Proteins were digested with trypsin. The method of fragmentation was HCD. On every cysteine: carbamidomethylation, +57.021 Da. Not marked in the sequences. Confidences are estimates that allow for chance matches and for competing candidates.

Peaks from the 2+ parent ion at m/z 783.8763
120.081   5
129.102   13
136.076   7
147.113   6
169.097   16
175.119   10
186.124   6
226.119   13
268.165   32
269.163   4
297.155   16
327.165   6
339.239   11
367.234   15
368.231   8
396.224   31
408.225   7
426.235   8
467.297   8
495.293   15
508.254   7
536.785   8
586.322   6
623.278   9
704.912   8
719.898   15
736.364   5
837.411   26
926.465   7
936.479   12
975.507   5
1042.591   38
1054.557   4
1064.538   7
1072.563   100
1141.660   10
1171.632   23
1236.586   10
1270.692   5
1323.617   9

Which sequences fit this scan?
GSVSGDQVTIDFADR
Conf.: 99%

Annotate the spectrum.
| m/z | ion |
|---|---|
| 175.12 | y1+ |
| 508.25 | y4+ |
| 623.28 | y5+ |
| 736.36 | y6+ |
| 837.41 | y7+ |
| 936.48 | y8+ |
| 1064.54 | y9+ |
| 1236.59 | y11+ |
| 1323.62 | y12+ |
| 226.12 | b3-H2O+ |
| 926.47 | b10-H2O+ |
| 120.08 | imm F |

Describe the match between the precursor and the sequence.
The deviation from the calculated m/z of 783.8734 is +3.8 ppm.